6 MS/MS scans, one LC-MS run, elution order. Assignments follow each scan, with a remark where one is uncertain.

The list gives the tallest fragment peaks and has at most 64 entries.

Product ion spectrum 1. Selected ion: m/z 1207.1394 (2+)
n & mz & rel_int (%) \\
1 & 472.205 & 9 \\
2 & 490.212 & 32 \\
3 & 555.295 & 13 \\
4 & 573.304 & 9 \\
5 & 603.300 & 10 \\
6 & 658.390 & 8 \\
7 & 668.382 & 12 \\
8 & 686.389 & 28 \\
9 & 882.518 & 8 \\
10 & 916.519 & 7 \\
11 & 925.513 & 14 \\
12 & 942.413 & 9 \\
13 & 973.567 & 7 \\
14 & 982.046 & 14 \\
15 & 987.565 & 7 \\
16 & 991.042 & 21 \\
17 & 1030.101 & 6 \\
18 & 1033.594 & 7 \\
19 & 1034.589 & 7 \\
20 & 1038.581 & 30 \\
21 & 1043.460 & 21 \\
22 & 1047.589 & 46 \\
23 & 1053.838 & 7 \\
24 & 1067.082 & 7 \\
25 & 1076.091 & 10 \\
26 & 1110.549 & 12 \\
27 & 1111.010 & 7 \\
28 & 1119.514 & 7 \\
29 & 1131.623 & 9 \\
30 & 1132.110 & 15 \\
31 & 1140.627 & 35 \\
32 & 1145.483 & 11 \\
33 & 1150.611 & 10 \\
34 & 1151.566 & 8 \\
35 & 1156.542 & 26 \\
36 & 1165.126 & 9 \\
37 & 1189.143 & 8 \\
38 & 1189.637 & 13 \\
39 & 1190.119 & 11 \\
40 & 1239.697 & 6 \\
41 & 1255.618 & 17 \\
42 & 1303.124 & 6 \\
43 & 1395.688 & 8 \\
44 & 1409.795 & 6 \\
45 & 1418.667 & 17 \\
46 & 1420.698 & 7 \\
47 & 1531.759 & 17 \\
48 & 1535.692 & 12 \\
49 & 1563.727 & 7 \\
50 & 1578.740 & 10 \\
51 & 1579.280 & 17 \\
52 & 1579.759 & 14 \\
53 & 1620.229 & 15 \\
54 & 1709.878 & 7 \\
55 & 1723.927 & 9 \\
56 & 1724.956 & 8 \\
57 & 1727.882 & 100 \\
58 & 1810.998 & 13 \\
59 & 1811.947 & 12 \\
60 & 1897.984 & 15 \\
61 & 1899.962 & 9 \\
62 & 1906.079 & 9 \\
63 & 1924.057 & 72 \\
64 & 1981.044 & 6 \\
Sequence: no reliable match
Observed mass: 2412.264 Da

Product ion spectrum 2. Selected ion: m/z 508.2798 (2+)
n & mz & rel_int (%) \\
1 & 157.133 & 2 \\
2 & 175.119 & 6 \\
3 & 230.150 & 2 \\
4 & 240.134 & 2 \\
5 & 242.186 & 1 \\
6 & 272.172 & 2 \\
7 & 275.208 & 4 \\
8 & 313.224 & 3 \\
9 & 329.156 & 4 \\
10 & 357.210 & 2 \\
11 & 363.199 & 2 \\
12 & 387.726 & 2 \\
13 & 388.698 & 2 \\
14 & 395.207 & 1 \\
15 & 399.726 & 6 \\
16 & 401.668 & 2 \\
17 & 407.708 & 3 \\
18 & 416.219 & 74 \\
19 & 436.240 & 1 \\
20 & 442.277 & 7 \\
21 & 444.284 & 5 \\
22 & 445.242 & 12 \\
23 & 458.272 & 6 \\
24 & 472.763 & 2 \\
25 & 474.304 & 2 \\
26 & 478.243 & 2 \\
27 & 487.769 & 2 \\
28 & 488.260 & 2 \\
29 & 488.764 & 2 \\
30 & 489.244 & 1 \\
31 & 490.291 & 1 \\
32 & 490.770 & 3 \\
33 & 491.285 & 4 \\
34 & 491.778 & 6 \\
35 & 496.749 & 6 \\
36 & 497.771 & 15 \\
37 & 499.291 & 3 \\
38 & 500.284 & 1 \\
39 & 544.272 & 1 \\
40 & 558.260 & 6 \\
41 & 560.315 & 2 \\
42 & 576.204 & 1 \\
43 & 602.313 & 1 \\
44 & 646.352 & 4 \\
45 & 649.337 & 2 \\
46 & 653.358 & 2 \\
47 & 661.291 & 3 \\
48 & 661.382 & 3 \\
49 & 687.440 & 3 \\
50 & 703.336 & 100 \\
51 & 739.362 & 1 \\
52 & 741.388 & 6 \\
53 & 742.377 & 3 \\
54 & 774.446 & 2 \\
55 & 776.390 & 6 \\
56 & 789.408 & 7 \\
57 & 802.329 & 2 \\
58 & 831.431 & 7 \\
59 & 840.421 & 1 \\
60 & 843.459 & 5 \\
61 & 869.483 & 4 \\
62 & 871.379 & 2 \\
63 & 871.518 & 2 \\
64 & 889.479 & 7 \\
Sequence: no peptide assigned
Observed mass: 1014.545 Da

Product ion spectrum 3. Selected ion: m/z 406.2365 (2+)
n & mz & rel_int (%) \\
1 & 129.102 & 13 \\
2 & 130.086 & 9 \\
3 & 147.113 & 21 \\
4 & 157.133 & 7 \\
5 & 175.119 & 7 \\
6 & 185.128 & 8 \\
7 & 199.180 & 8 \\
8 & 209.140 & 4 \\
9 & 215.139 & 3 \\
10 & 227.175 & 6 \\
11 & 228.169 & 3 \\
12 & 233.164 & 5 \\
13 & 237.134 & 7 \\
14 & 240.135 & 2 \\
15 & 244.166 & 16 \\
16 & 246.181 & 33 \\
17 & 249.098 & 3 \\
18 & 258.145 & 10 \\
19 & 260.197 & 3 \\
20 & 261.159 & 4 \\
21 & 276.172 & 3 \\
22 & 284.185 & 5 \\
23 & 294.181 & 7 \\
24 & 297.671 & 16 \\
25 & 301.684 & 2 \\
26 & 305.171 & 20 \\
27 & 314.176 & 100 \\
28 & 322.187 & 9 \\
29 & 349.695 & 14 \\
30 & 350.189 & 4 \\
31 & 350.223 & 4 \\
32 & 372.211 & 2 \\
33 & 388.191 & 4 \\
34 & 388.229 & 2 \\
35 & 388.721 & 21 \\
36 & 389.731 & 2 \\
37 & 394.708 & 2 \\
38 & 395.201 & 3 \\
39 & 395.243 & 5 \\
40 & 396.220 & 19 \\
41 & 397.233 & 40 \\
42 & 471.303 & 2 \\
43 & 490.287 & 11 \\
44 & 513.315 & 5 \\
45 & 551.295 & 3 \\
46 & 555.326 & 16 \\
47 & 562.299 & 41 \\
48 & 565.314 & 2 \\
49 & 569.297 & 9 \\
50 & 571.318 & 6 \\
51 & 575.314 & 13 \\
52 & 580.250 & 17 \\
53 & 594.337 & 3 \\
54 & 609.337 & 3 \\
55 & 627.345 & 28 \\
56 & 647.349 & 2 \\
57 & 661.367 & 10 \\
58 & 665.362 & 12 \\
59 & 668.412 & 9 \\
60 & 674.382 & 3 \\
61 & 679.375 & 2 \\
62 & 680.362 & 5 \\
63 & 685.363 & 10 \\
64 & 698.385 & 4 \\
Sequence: LAHTLEK [50%]
Observed mass: 810.458 Da
Assigned peaks: 314.176 y5++; 397.233 precursor-H2O++; 627.345 y5; 147.113 y1; 305.171 y5-H2O++; 349.695 y6++; 129.102 y1-H2O; 665.362 b6; 490.287 y4; 258.145 y2-H2O; 322.187 b3; 130.086 y1-NH3; 185.128 b2; 157.133 a2; 237.134 y4-NH3++; 698.385 y6; 609.337 y5-H2O; 215.139 int. TL; 372.211 y3-NH3; 647.349 b6-H2O

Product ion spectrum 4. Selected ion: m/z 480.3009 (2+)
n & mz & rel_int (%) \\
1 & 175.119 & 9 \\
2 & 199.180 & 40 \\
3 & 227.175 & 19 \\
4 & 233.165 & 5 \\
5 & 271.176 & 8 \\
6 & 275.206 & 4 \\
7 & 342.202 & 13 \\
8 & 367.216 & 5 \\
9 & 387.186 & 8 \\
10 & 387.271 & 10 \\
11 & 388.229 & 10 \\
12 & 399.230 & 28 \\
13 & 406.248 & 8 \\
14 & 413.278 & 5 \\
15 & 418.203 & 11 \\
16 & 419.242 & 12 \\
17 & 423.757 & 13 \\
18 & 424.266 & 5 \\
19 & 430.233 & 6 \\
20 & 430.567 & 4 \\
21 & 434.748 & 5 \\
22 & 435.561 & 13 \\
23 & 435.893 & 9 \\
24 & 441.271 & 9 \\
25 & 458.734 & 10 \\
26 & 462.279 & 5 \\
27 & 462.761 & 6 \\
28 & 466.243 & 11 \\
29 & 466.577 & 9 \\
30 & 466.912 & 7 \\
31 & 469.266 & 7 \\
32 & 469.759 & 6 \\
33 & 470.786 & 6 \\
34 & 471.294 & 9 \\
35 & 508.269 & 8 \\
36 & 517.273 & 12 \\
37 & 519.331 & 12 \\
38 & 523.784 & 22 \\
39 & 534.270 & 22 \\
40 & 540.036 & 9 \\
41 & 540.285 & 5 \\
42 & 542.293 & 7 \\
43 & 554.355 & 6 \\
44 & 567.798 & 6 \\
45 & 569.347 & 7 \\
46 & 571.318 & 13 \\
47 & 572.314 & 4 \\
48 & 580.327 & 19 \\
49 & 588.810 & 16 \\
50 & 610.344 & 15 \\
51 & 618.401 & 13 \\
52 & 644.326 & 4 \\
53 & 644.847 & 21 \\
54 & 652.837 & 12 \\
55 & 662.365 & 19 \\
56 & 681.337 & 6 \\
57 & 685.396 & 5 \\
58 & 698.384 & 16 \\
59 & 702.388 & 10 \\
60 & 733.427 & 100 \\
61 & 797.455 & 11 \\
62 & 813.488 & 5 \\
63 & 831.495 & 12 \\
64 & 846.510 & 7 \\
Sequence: no confident match
Observed mass: 958.587 Da

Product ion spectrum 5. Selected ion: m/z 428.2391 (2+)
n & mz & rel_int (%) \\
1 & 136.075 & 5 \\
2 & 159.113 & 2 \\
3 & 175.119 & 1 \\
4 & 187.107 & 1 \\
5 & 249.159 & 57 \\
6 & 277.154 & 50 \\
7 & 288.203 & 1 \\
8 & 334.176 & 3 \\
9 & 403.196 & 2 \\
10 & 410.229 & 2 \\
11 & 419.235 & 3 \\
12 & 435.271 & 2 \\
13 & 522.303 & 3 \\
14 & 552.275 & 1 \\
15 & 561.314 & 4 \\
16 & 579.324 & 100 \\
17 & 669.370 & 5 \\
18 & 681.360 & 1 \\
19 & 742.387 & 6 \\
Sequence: LYGSFLR [95%]
Elemental formula: C41H62N10O10; Monoisotopic mass: 854.4650 Da; Precursor error: -1.6 ppm; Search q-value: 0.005; Observed mass: 854.464 Da
Assigned peaks: 579.324 y5; 249.159 a2; 277.154 b2; 742.387 y6; 136.075 imm. Y; 561.314 y5-H2O; 419.235 precursor-H2O++; 522.303 y4; 334.176 b3; 435.271 y3; 403.196 b4-H2O; 288.203 y2; 175.119 y1; 681.360 b6

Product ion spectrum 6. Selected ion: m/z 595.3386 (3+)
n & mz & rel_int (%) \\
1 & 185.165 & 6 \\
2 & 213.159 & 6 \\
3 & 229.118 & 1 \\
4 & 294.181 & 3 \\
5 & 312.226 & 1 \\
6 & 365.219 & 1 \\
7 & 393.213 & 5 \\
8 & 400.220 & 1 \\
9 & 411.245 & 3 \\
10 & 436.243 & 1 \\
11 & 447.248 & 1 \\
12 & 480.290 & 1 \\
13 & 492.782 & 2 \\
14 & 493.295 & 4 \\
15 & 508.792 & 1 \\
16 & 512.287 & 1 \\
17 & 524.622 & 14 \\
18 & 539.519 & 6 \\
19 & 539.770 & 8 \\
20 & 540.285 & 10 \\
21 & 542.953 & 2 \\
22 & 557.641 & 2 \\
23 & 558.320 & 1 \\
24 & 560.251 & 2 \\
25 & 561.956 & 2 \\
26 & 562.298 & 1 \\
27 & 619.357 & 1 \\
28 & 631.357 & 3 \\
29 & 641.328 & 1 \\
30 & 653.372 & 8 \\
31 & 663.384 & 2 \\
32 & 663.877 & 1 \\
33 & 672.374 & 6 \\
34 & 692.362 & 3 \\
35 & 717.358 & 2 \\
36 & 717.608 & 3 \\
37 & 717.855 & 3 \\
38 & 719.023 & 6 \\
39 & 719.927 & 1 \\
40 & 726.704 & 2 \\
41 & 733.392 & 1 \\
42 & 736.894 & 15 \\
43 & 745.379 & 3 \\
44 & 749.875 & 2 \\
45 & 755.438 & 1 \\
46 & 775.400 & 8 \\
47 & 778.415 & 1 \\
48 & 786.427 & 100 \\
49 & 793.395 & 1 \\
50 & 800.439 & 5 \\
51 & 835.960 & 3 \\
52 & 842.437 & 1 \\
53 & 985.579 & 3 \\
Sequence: LVVENNVLSLSGERVR [90%]
Elemental formula: C76H134N24O25; Monoisotopic mass: 1782.9952 Da; Precursor error: -0.7 ppm; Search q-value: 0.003; Observed mass: 1782.994 Da
Assigned peaks: 786.427 y14++; 736.894 y13++; 524.622 y14+++; 185.165 a2; 213.159 b2; 672.374 y12++; 835.960 y15++; 557.641 y15+++; 229.118 int. VE; 508.792 y9++; 312.226 b3; 558.320 y10++; 400.220 y7-NH3++

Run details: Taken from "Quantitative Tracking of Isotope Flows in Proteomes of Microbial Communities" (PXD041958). Chemoautotrophic acid mine drainage biofilms grown in laboratory bioreactors with (15NH4)2SO4 as nitrogen source; whole-cell protein extract digested and analysed by LC-MS/MS on an LTQ Orbitrap Velos with Orbitrap MS2. The sample: organism: acid mine drainage microbial community; material: biofilm; time: time point 0; setting: laboratory bioreactor, 40 °C, aerobic. Proteolytic enzyme: trypsin. Acquired on LTQ Orbitrap Velos with CID.